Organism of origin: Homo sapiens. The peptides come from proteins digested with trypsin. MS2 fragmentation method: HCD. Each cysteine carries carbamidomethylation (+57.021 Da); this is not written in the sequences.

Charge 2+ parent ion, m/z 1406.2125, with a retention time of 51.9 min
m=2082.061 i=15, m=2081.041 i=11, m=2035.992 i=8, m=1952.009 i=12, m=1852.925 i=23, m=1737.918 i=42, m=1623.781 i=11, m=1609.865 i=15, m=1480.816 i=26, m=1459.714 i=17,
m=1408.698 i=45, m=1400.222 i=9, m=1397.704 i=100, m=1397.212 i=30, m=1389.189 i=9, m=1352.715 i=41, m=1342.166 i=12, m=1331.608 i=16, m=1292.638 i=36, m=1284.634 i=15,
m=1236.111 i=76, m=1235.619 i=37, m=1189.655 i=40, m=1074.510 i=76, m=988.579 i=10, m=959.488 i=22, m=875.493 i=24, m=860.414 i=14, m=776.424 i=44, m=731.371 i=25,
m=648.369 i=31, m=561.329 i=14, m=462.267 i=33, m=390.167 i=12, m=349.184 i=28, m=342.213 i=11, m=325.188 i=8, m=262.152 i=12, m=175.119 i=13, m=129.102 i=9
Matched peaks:
precursor-NH3++: 1397.704
b9: 1074.510
y21++ isotope: 1236.111
y7: 776.424
y15: 1737.918
y12: 1352.715
y11: 1189.655
y21++: 1235.619
y22++: 1292.638
y4: 462.267
y6: 648.369
precursor-H2O++: 1397.212
y3: 349.184
y13: 1480.816
b6: 731.371
y8: 875.493
y16: 1852.925
b8: 959.488
b12: 1459.714
b11: 1331.608
y18 isotope: 2082.061
y14: 1609.865
b7: 860.414
y5: 561.329
y1: 175.119
y17: 1952.009
y2: 262.152
y23++: 1342.166
int. PYE: 390.167
b3: 342.213
y18: 2081.041
y9: 988.579
b3-NH3: 325.188
b17: 2035.992
Sequences that fit:
1. KVNPYEEVDQEKYSNLVQSVLSSR - 99%
Modified residues: none
Molecular formula: C122H195N33O43
Theoretical neutral mass: 2810.4087 Da
Cleavages seen: 20 of 23
Taxon: Homo sapiens
Order not shown by the fragments: P4-E6, S14-N15